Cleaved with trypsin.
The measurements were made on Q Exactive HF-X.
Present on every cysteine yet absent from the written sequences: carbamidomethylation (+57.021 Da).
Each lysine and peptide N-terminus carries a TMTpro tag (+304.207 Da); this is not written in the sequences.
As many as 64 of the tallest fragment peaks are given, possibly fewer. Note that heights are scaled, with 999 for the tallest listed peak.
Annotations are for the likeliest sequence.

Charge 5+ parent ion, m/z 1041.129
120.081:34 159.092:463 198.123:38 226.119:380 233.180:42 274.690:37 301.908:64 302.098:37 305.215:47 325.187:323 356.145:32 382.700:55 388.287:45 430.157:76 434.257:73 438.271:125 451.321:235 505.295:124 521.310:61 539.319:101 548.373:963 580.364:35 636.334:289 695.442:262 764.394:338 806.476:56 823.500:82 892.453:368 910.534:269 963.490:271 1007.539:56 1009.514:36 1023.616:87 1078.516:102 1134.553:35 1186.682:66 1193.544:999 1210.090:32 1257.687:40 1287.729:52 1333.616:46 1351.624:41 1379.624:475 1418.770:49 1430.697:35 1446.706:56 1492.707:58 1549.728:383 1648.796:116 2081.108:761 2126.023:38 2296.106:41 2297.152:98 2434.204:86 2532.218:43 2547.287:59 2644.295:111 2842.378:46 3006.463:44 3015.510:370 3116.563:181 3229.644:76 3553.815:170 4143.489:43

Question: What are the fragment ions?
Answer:
* 120.081 = immonium F
* 159.092 = immonium W
* 198.123 = internal PQ-CO
* 226.119 = internal PQ
* 274.690 = y2^2
* 302.098 = internal ADD
* 305.215 = cleaved tag
* 325.187 = internal VPQ
* 356.145 = internal PEE
* 430.157 = internal QADD
* 434.257 = b1
* 438.271 = internal PQVI
* 451.321 = y1
* 505.295 = b2
* 539.319 = internal PQVIT
* 548.373 = y2
* 636.334 = b3
* 695.442 = y3
* 764.394 = b4
* 806.476 = y4-NH3
* 823.500 = y4
* 892.453 = b5
* 910.534 = y5
* 963.490 = b6
* 1023.616 = y6
* 1078.516 = b7
* 1186.682 = y7
* 1193.544 = b8
* 1287.729 = y8
* 1351.624 = a9
* 1379.624 = b9
* 1418.770 = y9
* 1492.707 = b10
* 1549.728 = b11
* 1648.796 = b12
* 2297.152 = y17
* 2434.204 = y18
* 2547.287 = y19
* 3015.510 = y23
* 3116.563 = y24
* 3229.644 = y25
* 3553.815 = y28

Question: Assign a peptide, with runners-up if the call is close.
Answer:
#1 EAMQQADDWLGVPQVITPEEIIHPDVDEHSVMTYLSQFPK, probability 0.99

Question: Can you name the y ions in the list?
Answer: y1, y2, y3, y4, y5, y6, y7, y8, y9, y17, y18, y19, y23, y24, y25 and y28.